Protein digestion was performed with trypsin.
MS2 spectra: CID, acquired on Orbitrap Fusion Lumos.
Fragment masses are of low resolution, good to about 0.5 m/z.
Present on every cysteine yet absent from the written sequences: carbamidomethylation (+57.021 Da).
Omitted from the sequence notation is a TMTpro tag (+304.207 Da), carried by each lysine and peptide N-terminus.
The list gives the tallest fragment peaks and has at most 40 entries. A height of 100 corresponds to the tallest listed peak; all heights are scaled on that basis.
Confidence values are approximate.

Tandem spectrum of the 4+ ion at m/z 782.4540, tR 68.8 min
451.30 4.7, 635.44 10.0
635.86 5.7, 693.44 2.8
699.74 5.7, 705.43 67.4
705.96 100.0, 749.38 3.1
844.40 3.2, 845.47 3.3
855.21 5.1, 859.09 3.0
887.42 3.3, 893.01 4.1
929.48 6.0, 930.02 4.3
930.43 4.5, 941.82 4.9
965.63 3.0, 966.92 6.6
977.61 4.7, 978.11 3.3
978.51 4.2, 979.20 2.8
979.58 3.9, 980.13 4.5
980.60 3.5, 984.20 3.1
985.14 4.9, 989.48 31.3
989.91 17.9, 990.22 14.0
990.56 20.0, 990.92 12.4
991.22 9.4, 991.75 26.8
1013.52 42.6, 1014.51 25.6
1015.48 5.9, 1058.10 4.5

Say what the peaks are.
  451.30 y(1)
  635.44 y(6)++
  693.44 y(3)
  705.43 y(11)+++
  749.38 y(8)++
  929.48 b(11)++
  965.63 y(9)++
  1013.52 b(6)
  1014.51 b(6) iso1

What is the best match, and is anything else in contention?
YESLTDPSKLDSGKELK (high, 99%)

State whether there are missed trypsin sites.
Yes; the enzyme missed 2, after K9 and K14.

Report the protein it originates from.
Heat shock protein HSP 90-beta (HSP90AB1, P08238), residues 56 to 72 (shared; other genes: 2).